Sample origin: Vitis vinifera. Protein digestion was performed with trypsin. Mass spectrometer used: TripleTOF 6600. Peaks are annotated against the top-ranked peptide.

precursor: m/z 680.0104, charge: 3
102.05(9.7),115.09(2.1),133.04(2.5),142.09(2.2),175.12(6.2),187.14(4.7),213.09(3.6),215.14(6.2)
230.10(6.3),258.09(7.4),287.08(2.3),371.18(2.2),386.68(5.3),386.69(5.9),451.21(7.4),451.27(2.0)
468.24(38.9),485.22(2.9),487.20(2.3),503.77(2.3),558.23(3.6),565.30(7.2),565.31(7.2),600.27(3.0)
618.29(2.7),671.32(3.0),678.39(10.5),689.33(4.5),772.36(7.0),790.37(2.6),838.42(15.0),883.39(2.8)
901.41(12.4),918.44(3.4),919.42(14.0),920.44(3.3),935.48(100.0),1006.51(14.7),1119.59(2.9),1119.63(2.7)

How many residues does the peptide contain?
The peptide has 18 residues.

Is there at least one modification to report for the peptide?
Yes, it has carbamidomethylation on C3 and carbamidomethylation on C13.

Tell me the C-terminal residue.
Arginine, i.e. R.

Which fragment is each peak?
y(1) +R = 175.12, y(3) +YL = 451.27, y(4) +N = 565.31, y(5) +I = 678.39, y(6) +C(cam) = 838.42, y(7) +P = 935.48, y(7)^2 = 468.24, y(8) +A = 1006.51, y(9) +L = 1119.59, b(2) +LT = 215.14, b(6) = 618.29, b(7) +A = 689.33, b(8) +T = 790.37, b(9) +E = 919.42, b(7)-H2O = 671.32, b(8)-H2O = 772.36, b(9)-H2O = 901.41, a(2) = 187.14, PC(cam)-CO internal = 230.10, PC(cam) internal = 258.09, PC(cam)I internal = 371.18, PC(cam)IN internal = 485.22, imm(E) = 102.05, imm(C(cam)) = 133.04

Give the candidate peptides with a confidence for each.
1. LTC(cam)GSVATELAPC(cam)INYLR: 0.99

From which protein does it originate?
Non-specific lipid-transfer protein (NLTP3, A0A438DZR4), residues 49 to 66.